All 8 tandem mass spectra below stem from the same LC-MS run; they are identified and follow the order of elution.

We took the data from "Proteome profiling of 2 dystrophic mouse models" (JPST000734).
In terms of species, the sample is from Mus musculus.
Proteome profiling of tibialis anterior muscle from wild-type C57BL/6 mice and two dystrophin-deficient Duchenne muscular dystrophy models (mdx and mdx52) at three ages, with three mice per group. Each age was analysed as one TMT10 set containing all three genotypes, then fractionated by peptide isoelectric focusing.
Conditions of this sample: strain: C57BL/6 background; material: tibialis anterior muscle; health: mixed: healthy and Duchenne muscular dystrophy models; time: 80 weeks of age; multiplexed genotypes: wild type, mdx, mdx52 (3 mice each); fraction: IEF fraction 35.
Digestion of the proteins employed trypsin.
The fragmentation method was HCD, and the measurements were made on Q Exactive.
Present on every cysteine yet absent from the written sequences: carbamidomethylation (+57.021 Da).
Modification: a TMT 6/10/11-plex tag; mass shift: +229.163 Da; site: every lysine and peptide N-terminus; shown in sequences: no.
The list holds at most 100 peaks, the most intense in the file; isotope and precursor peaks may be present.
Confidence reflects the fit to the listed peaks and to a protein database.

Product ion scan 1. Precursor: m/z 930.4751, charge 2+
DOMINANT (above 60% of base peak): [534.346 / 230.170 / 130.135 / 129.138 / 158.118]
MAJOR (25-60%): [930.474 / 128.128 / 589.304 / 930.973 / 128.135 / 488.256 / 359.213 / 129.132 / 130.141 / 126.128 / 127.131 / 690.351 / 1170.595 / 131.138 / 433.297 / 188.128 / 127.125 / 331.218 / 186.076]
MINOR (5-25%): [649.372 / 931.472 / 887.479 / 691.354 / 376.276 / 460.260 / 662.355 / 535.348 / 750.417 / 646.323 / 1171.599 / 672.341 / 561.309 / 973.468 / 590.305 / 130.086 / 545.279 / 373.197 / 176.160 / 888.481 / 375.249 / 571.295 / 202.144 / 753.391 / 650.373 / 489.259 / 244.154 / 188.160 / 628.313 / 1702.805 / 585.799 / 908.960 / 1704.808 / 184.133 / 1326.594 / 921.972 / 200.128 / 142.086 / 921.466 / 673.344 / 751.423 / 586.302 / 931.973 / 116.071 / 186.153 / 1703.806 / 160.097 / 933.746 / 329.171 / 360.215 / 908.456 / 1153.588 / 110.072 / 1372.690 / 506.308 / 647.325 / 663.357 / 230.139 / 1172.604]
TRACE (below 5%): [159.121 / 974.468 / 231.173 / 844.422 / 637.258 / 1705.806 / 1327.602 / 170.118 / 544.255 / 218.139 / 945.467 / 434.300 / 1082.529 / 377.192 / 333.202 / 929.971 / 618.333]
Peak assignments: 110.072 -> immonium H, 126.128 -> tag reporter, 127.125 -> tag reporter, 127.131 -> tag reporter, 128.128 -> tag reporter, 128.135 -> tag reporter, 129.132 -> tag reporter, 129.138 -> tag reporter, 130.135 -> tag reporter, 130.141 -> tag reporter, 131.138 -> tag reporter, 230.170 -> whole tag, 231.173 -> whole tag 13C, 331.218 -> a1, 359.213 -> b1, 360.215 -> b1 13C, 376.276 -> y1, 433.297 -> y2, 434.300 -> y2 13C, 460.260 -> a2, 488.256 -> b2, 489.259 -> b2 13C, 534.346 -> y3, 535.348 -> y3 13C, 561.309 -> a3, 571.295 -> b3-H2O, 585.799 -> y9^2, 586.302 -> y9^2 13C, 589.304 -> b3, 590.305 -> b3 13C, 637.258 -> int(PGEHTD), 649.372 -> y4, 650.373 -> y4 13C, 662.355 -> a4, 663.357 -> a4 13C, 672.341 -> b4-H2O, 673.344 -> b4-H2O 13C, 690.351 -> b4, 691.354 -> b4 13C, 750.417 -> y5, 751.423 -> y5 13C, 844.422 -> b6, 887.479 -> y6, 888.481 -> y6 13C, 921.466 -> parent-H2O^2, 921.972 -> parent-H2O^2 13C, 930.474 -> parent^2, 930.973 -> parent^2 13C, 931.472 -> parent^2 13C2, 931.973 -> parent^2 13C3, 945.467 -> a7, 973.468 -> b7, 974.468 -> b7 13C, 1170.595 -> y9, 1171.599 -> y9 13C, 1172.604 -> y9 13C2, 1326.594 -> b10, 1327.602 -> b10 13C, 1372.690 -> y11
Suggested sequence: EETTPGEHTDTGK
Match probability: 99%
From protein: CapZ-interacting protein (Rcsd1, Q3UZA1) | Location: 300-312 | Species: Mus musculus

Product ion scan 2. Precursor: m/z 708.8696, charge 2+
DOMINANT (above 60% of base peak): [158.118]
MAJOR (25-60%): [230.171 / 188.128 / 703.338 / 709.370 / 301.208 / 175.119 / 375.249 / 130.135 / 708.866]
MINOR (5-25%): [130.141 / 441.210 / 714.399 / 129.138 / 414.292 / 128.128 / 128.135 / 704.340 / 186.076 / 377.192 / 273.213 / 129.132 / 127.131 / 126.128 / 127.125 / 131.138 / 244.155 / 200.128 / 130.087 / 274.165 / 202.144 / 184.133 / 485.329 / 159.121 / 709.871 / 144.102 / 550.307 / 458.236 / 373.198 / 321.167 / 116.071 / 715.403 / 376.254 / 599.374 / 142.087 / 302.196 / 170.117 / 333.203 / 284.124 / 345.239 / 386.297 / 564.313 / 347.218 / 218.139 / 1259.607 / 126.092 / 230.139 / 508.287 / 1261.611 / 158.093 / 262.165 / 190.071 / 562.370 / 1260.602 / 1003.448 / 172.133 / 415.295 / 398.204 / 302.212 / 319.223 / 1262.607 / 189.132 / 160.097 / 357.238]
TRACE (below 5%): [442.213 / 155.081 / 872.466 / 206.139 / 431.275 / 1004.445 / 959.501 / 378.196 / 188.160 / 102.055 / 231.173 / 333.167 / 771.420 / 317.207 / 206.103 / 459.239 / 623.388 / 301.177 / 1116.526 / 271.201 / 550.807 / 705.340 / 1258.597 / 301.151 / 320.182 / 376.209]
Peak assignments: 102.055 -> immonium E, 126.128 -> tag reporter, 127.125 -> tag reporter, 127.131 -> tag reporter, 128.128 -> tag reporter, 128.135 -> tag reporter, 129.132 -> tag reporter, 129.138 -> tag reporter, 130.135 -> tag reporter, 130.141 -> tag reporter, 131.138 -> tag reporter, 158.093 -> y1-NH3, 175.119 -> y1, 230.171 -> whole tag, 231.173 -> whole tag 13C, 273.213 -> a1, 284.124 -> int(PGE), 301.208 -> b1, 302.212 -> b1 13C, 386.297 -> a2, 414.292 -> b2, 415.295 -> b2 13C, 441.210 -> y4-NH3, 442.213 -> y4-NH3 13C, 458.236 -> y4, 459.239 -> y4 13C, 485.329 -> b3, 599.374 -> b4, 703.338 -> y7, 704.340 -> y7 13C, 705.340 -> y7 13C2, 708.866 -> parent^2, 709.370 -> parent^2 13C, 709.871 -> parent^2 13C2, 714.399 -> b5, 715.403 -> b5 13C, 771.420 -> b6, 872.466 -> b7, 959.501 -> b8, 1003.448 -> y10, 1004.445 -> y10 13C, 1116.526 -> y11
Suggested sequence: ALANDGTSPGER
Match probability: 99%
From protein: SH2B adapter protein 1 (Sh2b1, Q91ZM2) | Location: 212-223 | Species: Mus musculus

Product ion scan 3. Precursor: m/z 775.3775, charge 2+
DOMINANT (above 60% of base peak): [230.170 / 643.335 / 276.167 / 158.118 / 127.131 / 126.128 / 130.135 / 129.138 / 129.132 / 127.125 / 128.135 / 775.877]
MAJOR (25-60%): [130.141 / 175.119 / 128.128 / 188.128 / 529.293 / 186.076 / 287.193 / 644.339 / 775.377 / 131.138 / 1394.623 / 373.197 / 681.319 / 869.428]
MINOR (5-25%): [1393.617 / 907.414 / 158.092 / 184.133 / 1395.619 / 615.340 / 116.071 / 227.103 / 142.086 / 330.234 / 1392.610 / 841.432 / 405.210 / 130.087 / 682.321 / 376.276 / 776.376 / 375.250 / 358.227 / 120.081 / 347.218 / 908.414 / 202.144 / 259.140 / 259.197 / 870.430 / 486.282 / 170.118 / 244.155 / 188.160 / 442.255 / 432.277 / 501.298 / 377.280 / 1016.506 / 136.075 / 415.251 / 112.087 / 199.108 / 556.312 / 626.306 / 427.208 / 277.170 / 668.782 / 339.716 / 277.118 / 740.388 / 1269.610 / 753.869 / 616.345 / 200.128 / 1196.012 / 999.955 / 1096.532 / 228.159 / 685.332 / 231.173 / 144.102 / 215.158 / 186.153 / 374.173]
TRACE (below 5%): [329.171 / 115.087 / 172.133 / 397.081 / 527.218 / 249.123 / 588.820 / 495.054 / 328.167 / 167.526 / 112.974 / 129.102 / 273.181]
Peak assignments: 112.087 -> immonium R-NH3, 120.081 -> immonium F, 126.128 -> tag reporter, 127.125 -> tag reporter, 127.131 -> tag reporter, 128.128 -> tag reporter, 128.135 -> tag reporter, 129.132 -> tag reporter, 129.138 -> tag reporter, 130.135 -> tag reporter, 130.141 -> tag reporter, 131.138 -> tag reporter, 158.092 -> y1-NH3, 175.119 -> y1, 230.170 -> whole tag, 231.173 -> whole tag 13C, 259.140 -> y2-NH3, 259.197 -> a1, 276.167 -> y2, 277.170 -> y2 13C, 287.193 -> b1, 330.234 -> a2, 358.227 -> b2, 374.173 -> int(PEF), 405.210 -> y3, 415.251 -> b3, 501.298 -> a4, 529.293 -> b4, 615.340 -> a5, 616.345 -> a5 13C, 626.306 -> b5-NH3, 643.335 -> b5, 644.339 -> b5 13C, 681.319 -> y5, 682.321 -> y5 13C, 740.388 -> b6, 775.377 -> parent^2, 841.432 -> a7, 869.428 -> b7, 870.430 -> b7 13C, 907.414 -> y7, 908.414 -> y7 13C, 1016.506 -> b8
Suggested sequence: GAGNNPEFEETR
Match probability: 99%
From protein: LIM domain-containing protein 1 (Limd1, Q9QXD8) | Location: 34-45 | Species: Mus musculus

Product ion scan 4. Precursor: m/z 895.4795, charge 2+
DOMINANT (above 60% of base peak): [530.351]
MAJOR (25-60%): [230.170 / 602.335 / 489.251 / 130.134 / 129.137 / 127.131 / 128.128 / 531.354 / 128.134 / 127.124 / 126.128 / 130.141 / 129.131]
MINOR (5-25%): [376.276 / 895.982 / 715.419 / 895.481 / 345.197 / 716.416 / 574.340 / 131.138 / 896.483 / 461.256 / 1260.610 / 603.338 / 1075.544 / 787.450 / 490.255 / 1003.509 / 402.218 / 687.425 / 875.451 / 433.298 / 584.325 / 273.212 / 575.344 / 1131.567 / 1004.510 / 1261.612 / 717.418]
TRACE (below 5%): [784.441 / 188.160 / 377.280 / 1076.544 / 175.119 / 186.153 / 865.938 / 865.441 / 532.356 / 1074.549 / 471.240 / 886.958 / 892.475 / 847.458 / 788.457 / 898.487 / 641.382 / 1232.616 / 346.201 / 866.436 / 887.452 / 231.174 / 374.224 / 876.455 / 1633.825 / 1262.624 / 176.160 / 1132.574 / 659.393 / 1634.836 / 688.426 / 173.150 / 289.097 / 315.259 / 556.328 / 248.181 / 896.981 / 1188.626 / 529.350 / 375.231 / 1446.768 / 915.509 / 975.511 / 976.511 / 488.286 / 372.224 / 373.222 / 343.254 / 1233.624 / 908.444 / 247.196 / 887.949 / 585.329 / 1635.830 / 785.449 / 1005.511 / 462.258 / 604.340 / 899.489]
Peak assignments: 126.128 -> tag reporter, 127.124 -> tag reporter, 127.131 -> tag reporter, 128.128 -> tag reporter, 128.134 -> tag reporter, 129.131 -> tag reporter, 129.137 -> tag reporter, 130.134 -> tag reporter, 130.141 -> tag reporter, 131.138 -> tag reporter, 230.170 -> whole tag, 231.174 -> whole tag 13C, 289.097 -> int(CQ), 345.197 -> b1, 346.201 -> b1 13C, 374.224 -> a2, 376.276 -> y1, 377.280 -> y1 13C, 402.218 -> b2, 433.298 -> y2, 461.256 -> a3, 462.258 -> a3 13C, 471.240 -> b3-H2O, 489.251 -> b3, 490.255 -> b3 13C, 530.351 -> y3, 531.354 -> y3 13C, 532.356 -> y3 13C2, 574.340 -> a4, 575.344 -> a4 13C, 584.325 -> b4-H2O, 585.329 -> b4-H2O 13C, 602.335 -> b4, 603.338 -> b4 13C, 604.340 -> b4 13C2, 641.382 -> y4-H2O, 659.393 -> y4, 687.425 -> a5, 688.426 -> a5 13C, 715.419 -> b5, 716.416 -> b5 13C, 717.418 -> b5 13C2, 787.450 -> y6, 788.457 -> y6 13C, 847.458 -> a6, 875.451 -> b6, 876.455 -> b6 13C, 895.481 -> parent^2, 895.982 -> parent^2 13C, 896.483 -> parent^2 13C2, 896.981 -> parent^2 13C3, 898.487 -> y7-NH3, 899.489 -> y7-NH3 13C, 915.509 -> y7, 975.511 -> a7, 976.511 -> a7 13C, 1003.509 -> b7, 1004.510 -> b7 13C, 1005.511 -> b7 13C2, 1074.549 -> b8, 1075.544 -> y8, 1076.544 -> y8 13C, 1131.567 -> b9, 1132.574 -> b9 13C, 1188.626 -> y9, 1232.616 -> a10, 1233.624 -> a10 13C, 1260.610 -> b10, 1261.612 -> b10 13C, 1262.624 -> b10 13C2
Suggested sequence: DGSLICQAGEPGK
Match probability: 99%
From protein: Myomesin 2 (Myom2, Q14BI5) | Location: 190-202 | Species: Mus musculus

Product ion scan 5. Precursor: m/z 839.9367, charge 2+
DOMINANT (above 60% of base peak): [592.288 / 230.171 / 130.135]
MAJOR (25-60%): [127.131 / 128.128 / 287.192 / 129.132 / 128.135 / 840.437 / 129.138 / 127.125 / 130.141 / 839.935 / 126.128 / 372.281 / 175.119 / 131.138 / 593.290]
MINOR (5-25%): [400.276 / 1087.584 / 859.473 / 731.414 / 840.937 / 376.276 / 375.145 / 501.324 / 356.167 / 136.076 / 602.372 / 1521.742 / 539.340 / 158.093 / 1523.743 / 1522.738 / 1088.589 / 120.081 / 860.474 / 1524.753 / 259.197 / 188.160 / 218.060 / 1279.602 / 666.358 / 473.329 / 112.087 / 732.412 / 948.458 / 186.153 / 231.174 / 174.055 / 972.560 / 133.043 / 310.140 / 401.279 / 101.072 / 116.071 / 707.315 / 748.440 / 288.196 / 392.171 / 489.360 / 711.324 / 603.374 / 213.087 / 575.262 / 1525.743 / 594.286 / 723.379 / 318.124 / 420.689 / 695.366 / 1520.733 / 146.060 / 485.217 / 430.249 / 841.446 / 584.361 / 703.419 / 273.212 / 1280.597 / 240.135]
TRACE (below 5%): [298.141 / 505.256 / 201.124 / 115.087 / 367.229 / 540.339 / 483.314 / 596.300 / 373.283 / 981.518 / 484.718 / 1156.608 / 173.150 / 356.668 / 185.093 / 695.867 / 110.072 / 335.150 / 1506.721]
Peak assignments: 101.072 -> immonium Q, 112.087 -> immonium R-NH3, 126.128 -> tag reporter, 127.125 -> tag reporter, 127.131 -> tag reporter, 128.128 -> tag reporter, 128.135 -> tag reporter, 129.132 -> tag reporter, 129.138 -> tag reporter, 130.135 -> tag reporter, 130.141 -> tag reporter, 131.138 -> tag reporter, 133.043 -> immonium C(cam), 158.093 -> y1-NH3, 175.119 -> y1, 201.124 -> int(SL), 218.060 -> int(GC), 230.171 -> whole tag, 231.174 -> whole tag 13C, 259.197 -> a1, 287.192 -> b1, 288.196 -> b1 13C, 318.124 -> y2-NH3, 335.150 -> y2, 372.281 -> a2, 373.283 -> a2 13C, 375.145 -> y3-NH3, 392.171 -> y3, 400.276 -> b2, 401.279 -> b2 13C, 473.329 -> a3, 483.314 -> b3-H2O, 501.324 -> b3, 505.256 -> y4, 575.262 -> y5-NH3, 584.361 -> b4-H2O, 592.288 -> y5, 593.290 -> y5 13C, 602.372 -> b4, 603.374 -> b4 13C, 703.419 -> a5, 707.315 -> y6, 731.414 -> b5, 732.412 -> b5 13C, 839.935 -> parent^2, 840.437 -> parent^2 13C, 840.937 -> parent^2 13C2, 841.446 -> parent^2 13C3, 859.473 -> b6, 860.474 -> b6 13C, 948.458 -> y8, 972.560 -> b7, 1087.584 -> b8, 1088.589 -> b8 13C, 1156.608 -> b9-H2O, 1279.602 -> y11, 1280.597 -> y11 13C
Suggested sequence: GITTEQLDSLGCR
Match probability: 99%
From protein: Queuine tRNA-ribosyltransferase catalytic subunit 1 (Qtrt1, Q9JMA2) | Location: 56-68 | Species: Mus musculus

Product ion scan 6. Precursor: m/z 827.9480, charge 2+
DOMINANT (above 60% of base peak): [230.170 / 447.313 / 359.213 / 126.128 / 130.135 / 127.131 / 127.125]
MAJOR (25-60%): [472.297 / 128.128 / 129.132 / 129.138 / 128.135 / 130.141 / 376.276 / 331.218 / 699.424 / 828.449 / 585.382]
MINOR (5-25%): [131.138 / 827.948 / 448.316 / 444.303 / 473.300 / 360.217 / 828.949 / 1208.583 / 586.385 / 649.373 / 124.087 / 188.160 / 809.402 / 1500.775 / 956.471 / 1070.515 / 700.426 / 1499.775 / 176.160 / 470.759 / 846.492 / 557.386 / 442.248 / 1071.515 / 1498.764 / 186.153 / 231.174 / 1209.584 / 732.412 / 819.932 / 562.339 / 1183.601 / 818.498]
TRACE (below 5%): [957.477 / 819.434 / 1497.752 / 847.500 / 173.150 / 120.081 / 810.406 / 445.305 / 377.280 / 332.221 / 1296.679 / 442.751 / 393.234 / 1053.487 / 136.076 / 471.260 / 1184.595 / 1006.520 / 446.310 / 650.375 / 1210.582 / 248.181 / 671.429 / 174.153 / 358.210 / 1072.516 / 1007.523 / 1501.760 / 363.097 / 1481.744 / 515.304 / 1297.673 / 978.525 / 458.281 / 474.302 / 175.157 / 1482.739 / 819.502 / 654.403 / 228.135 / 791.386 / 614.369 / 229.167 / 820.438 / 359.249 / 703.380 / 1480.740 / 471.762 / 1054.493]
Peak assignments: 120.081 -> immonium F, 126.128 -> tag reporter, 127.125 -> tag reporter, 127.131 -> tag reporter, 128.128 -> tag reporter, 128.135 -> tag reporter, 129.132 -> tag reporter, 129.138 -> tag reporter, 130.135 -> tag reporter, 130.141 -> tag reporter, 131.138 -> tag reporter, 228.135 -> int(LN), 230.170 -> whole tag, 231.174 -> whole tag 13C, 331.218 -> a1, 332.221 -> a1 13C, 359.213 -> b1, 359.249 -> y1-NH3, 360.217 -> b1 13C, 363.097 -> int(CSD), 376.276 -> y1, 377.280 -> y1 13C, 444.303 -> a2, 445.305 -> a2 13C, 447.313 -> y2, 448.316 -> y2 13C, 472.297 -> b2, 473.300 -> b2 13C, 474.302 -> b2 13C2, 557.386 -> a3, 562.339 -> y3, 585.382 -> b3, 586.385 -> b3 13C, 649.373 -> y4, 650.375 -> y4 13C, 671.429 -> a4, 699.424 -> b4, 700.426 -> b4 13C, 791.386 -> y5-H2O, 809.402 -> y5, 810.406 -> y5 13C, 818.498 -> a5, 819.434 -> parent-NH3^2, 819.502 -> a5 13C, 819.932 -> parent-NH3^2 13C, 820.438 -> parent-NH3^2 13C2, 827.948 -> parent^2, 828.449 -> parent^2 13C, 828.949 -> parent^2 13C2, 846.492 -> b5, 847.500 -> b5 13C, 956.471 -> y6, 957.477 -> y6 13C, 978.525 -> a6, 1006.520 -> b6, 1007.523 -> b6 13C, 1053.487 -> y7-NH3, 1054.493 -> y7-NH3 13C, 1070.515 -> y7, 1071.515 -> y7 13C, 1072.516 -> y7 13C2, 1183.601 -> y8, 1184.595 -> y8 13C, 1208.583 -> b8, 1209.584 -> b8 13C, 1210.582 -> b8 13C2, 1296.679 -> y9, 1297.673 -> y9 13C
Suggested sequence: ELLNFCSDAK
Match probability: 99%
From protein: Cerebral dopamine neurotrophic factor (Cdnf, Q8CC36) | Location: 66-75 | Species: Mus musculus

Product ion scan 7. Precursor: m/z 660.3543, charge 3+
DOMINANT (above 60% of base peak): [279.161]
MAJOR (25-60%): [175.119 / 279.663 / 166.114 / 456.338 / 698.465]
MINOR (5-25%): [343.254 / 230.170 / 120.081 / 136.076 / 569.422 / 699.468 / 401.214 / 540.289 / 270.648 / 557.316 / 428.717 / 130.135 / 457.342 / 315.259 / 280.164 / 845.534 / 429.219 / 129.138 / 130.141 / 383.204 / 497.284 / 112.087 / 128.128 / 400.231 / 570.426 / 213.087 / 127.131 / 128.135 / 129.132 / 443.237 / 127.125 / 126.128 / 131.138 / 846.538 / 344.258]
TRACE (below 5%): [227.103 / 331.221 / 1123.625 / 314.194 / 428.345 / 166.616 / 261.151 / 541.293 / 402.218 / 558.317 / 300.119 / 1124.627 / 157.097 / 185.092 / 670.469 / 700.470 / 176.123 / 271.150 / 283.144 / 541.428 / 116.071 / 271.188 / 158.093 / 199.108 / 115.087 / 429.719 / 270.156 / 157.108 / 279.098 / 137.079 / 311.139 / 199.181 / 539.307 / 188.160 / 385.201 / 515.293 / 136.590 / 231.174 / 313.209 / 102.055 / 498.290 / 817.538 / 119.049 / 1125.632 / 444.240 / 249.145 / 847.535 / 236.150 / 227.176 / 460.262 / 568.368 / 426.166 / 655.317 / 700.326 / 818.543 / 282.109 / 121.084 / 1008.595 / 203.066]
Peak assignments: 102.055 -> immonium E, 112.087 -> immonium R-NH3, 120.081 -> immonium F, 121.084 -> immonium F 13C, 126.128 -> tag reporter, 127.125 -> tag reporter, 127.131 -> tag reporter, 128.128 -> tag reporter, 128.135 -> tag reporter, 129.132 -> tag reporter, 129.138 -> tag reporter, 130.135 -> tag reporter, 130.141 -> tag reporter, 131.138 -> tag reporter, 136.076 -> immonium Y, 137.079 -> immonium Y 13C, 157.097 -> int(SP-CO), 157.108 -> y1-H2O, 158.093 -> y1-NH3, 166.114 -> y2^2, 166.616 -> y2^2 13C, 175.119 -> y1, 176.123 -> y1 13C, 185.092 -> int(SP), 199.108 -> int(PE-CO), 199.181 -> int(LI-CO), 203.066 -> int(DS), 213.087 -> int(PD), 227.103 -> int(PE), 227.176 -> int(LI), 230.170 -> whole tag, 231.174 -> whole tag 13C, 270.156 -> y4-H2O^2, 270.648 -> y4-NH3^2, 271.150 -> y4-NH3^2 13C, 279.098 -> int(YD), 279.161 -> y4^2, 279.663 -> y4^2 13C, 280.164 -> y4^2 13C2, 282.109 -> int(DSP-H2O), 283.144 -> int(FY-CO), 300.119 -> int(DSP), 311.139 -> int(FY), 313.209 -> y2-H2O, 314.194 -> y2-NH3, 315.259 -> a1, 331.221 -> y2, 343.254 -> b1, 344.258 -> b1 13C, 383.204 -> int(PER), 385.201 -> y6^2, 426.166 -> int(FYD), 428.345 -> a2, 428.717 -> y7^2, 429.219 -> y7^2 13C, 429.719 -> y7^2 13C2, 443.237 -> y3-NH3, 444.240 -> y3-NH3 13C, 456.338 -> b2, 457.342 -> b2 13C, 460.262 -> y3, 539.307 -> y4-H2O, 540.289 -> y4-NH3, 541.293 -> y4-NH3 13C, 541.428 -> a3, 557.316 -> y4, 558.317 -> y4 13C, 569.422 -> b3, 570.426 -> b3 13C, 655.317 -> y5-NH3, 670.469 -> a4, 698.465 -> b4, 699.468 -> b4 13C, 700.470 -> b4 13C2, 817.538 -> a5, 818.543 -> a5 13C, 845.534 -> b5, 846.538 -> b5 13C, 847.535 -> b5 13C2, 1008.595 -> b6, 1123.625 -> b7, 1124.627 -> b7 13C, 1125.632 -> b7 13C2
Suggested sequence: LLIEFYDSPDPERR
Match probability: 99%
From protein: 1-acyl-sn-glycerol-3-phosphate acyltransferase epsilon (Agpat5, Q9D1E8) | Location: 292-305 | Species: Mus musculus

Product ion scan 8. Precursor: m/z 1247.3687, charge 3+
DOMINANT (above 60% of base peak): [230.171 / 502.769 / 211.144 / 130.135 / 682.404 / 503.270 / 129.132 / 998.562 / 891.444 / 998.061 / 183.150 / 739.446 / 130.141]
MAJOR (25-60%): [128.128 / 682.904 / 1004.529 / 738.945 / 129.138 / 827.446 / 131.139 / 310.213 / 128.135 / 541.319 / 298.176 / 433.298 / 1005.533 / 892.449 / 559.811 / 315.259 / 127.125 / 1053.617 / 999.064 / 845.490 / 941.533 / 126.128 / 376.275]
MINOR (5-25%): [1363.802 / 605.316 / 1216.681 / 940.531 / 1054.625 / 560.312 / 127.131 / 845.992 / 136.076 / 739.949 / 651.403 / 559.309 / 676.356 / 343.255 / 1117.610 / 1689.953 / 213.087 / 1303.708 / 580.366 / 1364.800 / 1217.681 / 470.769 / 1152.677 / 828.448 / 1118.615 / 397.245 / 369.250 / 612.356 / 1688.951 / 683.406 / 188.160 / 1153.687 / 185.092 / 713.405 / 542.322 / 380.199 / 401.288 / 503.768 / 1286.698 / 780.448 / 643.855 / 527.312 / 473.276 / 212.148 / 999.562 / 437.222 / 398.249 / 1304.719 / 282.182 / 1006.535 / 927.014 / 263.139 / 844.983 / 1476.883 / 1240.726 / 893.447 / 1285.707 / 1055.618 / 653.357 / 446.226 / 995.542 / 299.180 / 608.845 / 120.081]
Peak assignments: 120.081 -> immonium F, 126.128 -> tag reporter, 127.125 -> tag reporter, 127.131 -> tag reporter, 128.128 -> tag reporter, 128.135 -> tag reporter, 129.132 -> tag reporter, 129.138 -> tag reporter, 130.135 -> tag reporter, 130.141 -> tag reporter, 131.139 -> tag reporter, 136.076 -> immonium Y, 230.171 -> whole tag, 298.176 -> int(SPL), 299.180 -> int(SPL) 13C, 310.213 -> int(PLV), 315.259 -> a1, 343.255 -> b1, 376.275 -> y1, 397.245 -> int(LVSP), 398.249 -> int(LVSP) 13C, 433.298 -> y2, 473.276 -> int(PLVY), 541.319 -> b3-CH4SO, 542.322 -> b3-CH4SO 13C, 580.366 -> y3, 605.316 -> b3, 612.356 -> b4-CH4SO, 651.403 -> y4, 676.356 -> b4, 682.404 -> y8^2, 682.904 -> y8^2 13C, 683.406 -> y8^2 13C2, 713.405 -> b5-CH4SO, 738.945 -> y9^2, 739.446 -> y9^2 13C, 739.949 -> y9^2 13C2, 780.448 -> y5, 827.446 -> b6-CH4SO, 828.448 -> b6-CH4SO 13C, 844.983 -> y11^2, 891.444 -> b6, 892.449 -> b6 13C, 893.447 -> b6 13C2, 940.531 -> b7-CH4SO, 941.533 -> b7-CH4SO 13C, 1004.529 -> b7, 1005.533 -> b7 13C, 1006.535 -> b7 13C2, 1053.617 -> b8-CH4SO, 1054.625 -> b8-CH4SO 13C, 1117.610 -> b8, 1118.615 -> b8 13C, 1152.677 -> b9-CH4SO, 1153.687 -> b9-CH4SO 13C, 1216.681 -> b9, 1217.681 -> b9 13C, 1285.707 -> b10-H2O, 1286.698 -> b10-NH3, 1303.708 -> b10, 1304.719 -> b10 13C, 1363.802 -> y8, 1364.800 -> y8 13C, 1476.883 -> y9, 1688.951 -> y11, 1689.953 -> y11 13C
Suggested sequence: IM[+15.9949]DATNILVSPLVYLYPDIPKEEAFGK
Match probability: 99%
From protein: Signal transducer and activator of transcription 3 (Stat3, P42227) | Location: 659-685 | Species: Mus musculus